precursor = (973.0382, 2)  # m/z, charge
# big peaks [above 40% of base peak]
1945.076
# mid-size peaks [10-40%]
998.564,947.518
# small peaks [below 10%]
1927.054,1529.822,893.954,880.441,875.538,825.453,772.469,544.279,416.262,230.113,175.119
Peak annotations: [(175.12, "y1"), (416.26, "y3"), (772.47, "y6"), (947.52, "b9"), (998.56, "y8"), (1529.82, "b14"), (1945.08, "prec")]
Leading candidate: LGVQVVITDPEKLDQIR plus a sodium ion in place of a proton (+21.982 Da), site not determined
ID confidence: tentative, 40%
Observed mass: 1944.062 Da

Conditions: Taxon: Mus musculus. The study identifies proteins that interact with PDCD5 in mouse testis. PDCD5 was immunoprecipitated from wild type mouse testis and the co-purified proteins were identified by LC-MS/MS. Recorded for this sample: material: testis; genotype: wild type; extract: PDCD5 immunoprecipitate. Proteolysis was carried out with trypsin. MS/MS acquired on Q Exactive Plus. Fragments with a clear isotope pattern were recalculated as singly charged ions.